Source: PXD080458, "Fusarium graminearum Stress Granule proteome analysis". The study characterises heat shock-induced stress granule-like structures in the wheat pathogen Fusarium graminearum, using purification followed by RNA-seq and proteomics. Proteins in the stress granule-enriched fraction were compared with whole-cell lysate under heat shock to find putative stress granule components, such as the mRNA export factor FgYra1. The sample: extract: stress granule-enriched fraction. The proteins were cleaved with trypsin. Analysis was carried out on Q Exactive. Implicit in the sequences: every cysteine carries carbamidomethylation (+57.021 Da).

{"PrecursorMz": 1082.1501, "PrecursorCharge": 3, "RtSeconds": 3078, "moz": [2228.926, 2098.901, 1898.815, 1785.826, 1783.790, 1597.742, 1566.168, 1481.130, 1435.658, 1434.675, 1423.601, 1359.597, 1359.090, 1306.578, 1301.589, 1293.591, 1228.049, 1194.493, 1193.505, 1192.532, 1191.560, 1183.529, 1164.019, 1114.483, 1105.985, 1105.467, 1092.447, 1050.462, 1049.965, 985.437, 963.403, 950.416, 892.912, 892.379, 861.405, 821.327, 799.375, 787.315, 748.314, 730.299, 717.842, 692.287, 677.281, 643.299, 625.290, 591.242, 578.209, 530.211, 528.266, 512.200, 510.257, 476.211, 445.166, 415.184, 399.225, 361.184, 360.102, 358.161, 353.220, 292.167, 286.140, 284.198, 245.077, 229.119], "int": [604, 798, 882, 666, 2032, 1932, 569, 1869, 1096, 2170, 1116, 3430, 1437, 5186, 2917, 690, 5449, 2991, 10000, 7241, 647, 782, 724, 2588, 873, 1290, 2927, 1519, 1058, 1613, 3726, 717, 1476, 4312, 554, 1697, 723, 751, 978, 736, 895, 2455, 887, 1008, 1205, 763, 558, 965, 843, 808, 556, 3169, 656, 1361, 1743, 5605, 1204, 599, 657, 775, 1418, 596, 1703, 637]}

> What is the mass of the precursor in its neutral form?
Take the m/z, subtract 1.00728, multiply what remains by 3, and you get 3243.428 Da.

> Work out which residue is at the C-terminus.
R (arginine).

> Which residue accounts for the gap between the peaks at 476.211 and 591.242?
The observed gap, 115.031, agrees with the residue mass of aspartate (D), 115.027.

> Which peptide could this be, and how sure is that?
LGLDEDFAGVEEADGEYKLTEAAETDDGER
Assignment confidence: 0.99
Alternatives: none

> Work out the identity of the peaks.
229.119 (LD internal) | 245.077 (DE internal) | 284.198 (b3) | 286.140 (GLD internal) | 292.167 (YK internal) | 358.161 (LDE internal) | 360.102 (DED internal) | 361.184 (y3) | 399.225 (b4) | 415.184 (GLDE internal) | 476.211 (y4) | 510.257 (b5-H2O) | 528.266 (b5) | 591.242 (y5) | 625.290 (b6-H2O) | 643.299 (b6) | 692.287 (y6) | 717.842 (y13++) | 799.375 (y14++) | 821.327 (y7) | 861.405 (b8) | 892.379 (y8) | 963.403 (y9) | 985.437 (y18++) | 1049.965 (y19++) | 1050.462 (y19++ M+1) | 1092.447 (y10) | 1105.467 (y20-H2O++) | 1105.985 (y20-NH3++) | 1114.483 (y20++) | 1164.019 (y21++) | 1183.529 (y22-H2O++) | 1192.532 (y22++) | 1193.505 (y11) | 1228.049 (y23++) | 1301.589 (y24++) | 1306.578 (y12) | 1359.090 (y25++) | 1359.597 (y25++ M+1) | 1423.601 (y26++) | 1434.675 (y13) | 1481.130 (y27++) | 1566.168 (y29++) | 1597.742 (y14) | 1783.790 (y16) | 1898.815 (y17) | 2098.901 (y19)

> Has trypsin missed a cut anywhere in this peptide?
Missed cleavage count: 1; located after K18.

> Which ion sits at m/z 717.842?
The identity of the m/z 717.842 peak is y13++: the last 13 residues (KLTEAAETDDGER), charge 2+.